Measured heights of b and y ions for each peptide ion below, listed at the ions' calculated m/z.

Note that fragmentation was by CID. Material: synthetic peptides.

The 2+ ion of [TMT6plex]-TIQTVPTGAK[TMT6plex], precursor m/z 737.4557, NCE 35
331.218=9 = b1
376.276=7 = y1
444.302=10 = b2
447.313=2 = y2
504.334=5 = y3
572.361=16 = b3
605.382=3 = y4
673.408=28 = b4
702.435=100 = y5
772.477=45 = b5
801.503=11 = y6
902.551=13 = y7
970.577=2 = b7
1027.599=1 = b8
1030.609=10 = y8
1098.636=3 = b9
1143.693=6 = y9

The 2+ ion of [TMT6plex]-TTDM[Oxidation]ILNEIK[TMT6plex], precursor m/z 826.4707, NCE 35
331.218=7 = b1
376.276=33 = y1
432.266=23 = b2
489.360=31 = y2
547.292=100 = b3
618.402=9 = y3
661.365=1 = y9^2
694.328=6 = b4
732.445=18 = y4
807.412=10 = b5
845.529=19 = y5
920.496=10 = b6
958.613=9 = y6
1034.539=6 = b7
1105.649=43 = y7
1163.582=18 = b8
1220.676=3 = y8
1276.666=18 = b9
1321.724=5 = y9

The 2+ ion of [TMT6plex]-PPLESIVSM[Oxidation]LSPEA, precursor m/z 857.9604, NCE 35
316.150=41 = y3
327.223=1 = b1
403.182=16 = y4
516.266=4 = y5
537.360=3 = b3
663.302=9 = y6
666.402=15 = b4
750.334=33 = y7
753.434=4 = b5
849.402=13 = y8
866.518=4 = b6
962.486=2 = y9
965.587=34 = b7
1049.518=3 = y10
1052.619=6 = b8
1178.561=2 = y11
1199.654=12 = b9
1312.738=28 = b10
1399.770=100 = b11

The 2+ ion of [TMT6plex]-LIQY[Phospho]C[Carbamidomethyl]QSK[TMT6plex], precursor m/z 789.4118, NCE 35
343.254=100 = b1
376.276=62 = y1
456.338=76 = b2
463.308=34 = y2
497.717=2 = y5^2
584.397=37 = b3
591.366=13 = y3
618.288=6 = y7^2
751.397=57 = y4
827.427=27 = b4
987.457=8 = b5
994.427=43 = y5
1115.516=26 = b6
1122.485=32 = y6
1202.548=17 = b7
1235.569=100 = y7

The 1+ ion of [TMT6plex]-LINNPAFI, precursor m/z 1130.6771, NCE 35
343.254=4 = b1
447.260=3 = y4
456.338=14 = b2
570.381=16 = b3
684.424=62 = b4
781.477=11 = b5
788.430=3 = y7
852.514=41 = b6
999.582=100 = b7

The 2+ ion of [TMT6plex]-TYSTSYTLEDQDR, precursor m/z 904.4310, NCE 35
331.218=16 = b1
418.204=76 = y3
494.281=20 = b2
520.238=1 = y8^2
533.231=32 = y4
563.754=10 = y9^2
581.313=16 = b3
657.794=4 = y11^2
662.274=13 = y5
682.361=23 = b4
739.326=2 = y12^2
769.393=18 = b5
775.358=13 = y6
932.456=26 = b6
1033.504=35 = b7
1039.469=17 = y8
1126.501=23 = y9
1146.588=14 = b8
1227.549=20 = y10
1275.631=51 = b9
1314.581=31 = y11
1390.658=100 = b10
1477.644=39 = y12
1518.716=5 = b11
1633.743=53 = b12

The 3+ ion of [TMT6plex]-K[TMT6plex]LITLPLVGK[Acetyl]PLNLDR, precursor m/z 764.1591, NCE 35
290.146=2 = y2
294.218=1 = b1^2
350.760=12 = b2^2
364.208=3 = y6^2
403.230=5 = y3
407.302=19 = b3^2
449.261=8 = y7^2
457.826=52 = b4^2
477.772=4 = y8^2
514.368=100 = b5^2
517.273=1 = y4
562.894=10 = b6^2
587.428=5 = b1
619.436=75 = b7^2
630.357=3 = y5
632.375=16 = y11^2
668.970=78 = b8^2
688.917=2 = y12^2
697.481=6 = b9^2
727.410=79 = y6
782.534=1 = b10^2
813.596=4 = b3
897.515=13 = y7
914.644=10 = b4
944.624=5 = b13^2
954.537=62 = y8
1001.166=3 = b14^2
1027.728=33 = b5
1053.605=25 = y9
1058.679=6 = b15^2
1166.689=9 = y10
1237.865=4 = b7
1263.742=31 = y11
1336.933=1 = b8
1393.955=1 = b9

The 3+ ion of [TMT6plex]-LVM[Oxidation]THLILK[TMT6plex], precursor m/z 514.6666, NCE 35
376.276=31 = y1
414.236=100 = b5^2
426.797=5 = y5^2
442.323=3 = b2
470.778=95 = b6^2
477.321=2 = y6^2
489.360=76 = y2
527.320=28 = b7^2
583.862=11 = b8^2
589.358=5 = b3
602.444=84 = y3
690.406=10 = b4
715.528=33 = y4
827.465=6 = b5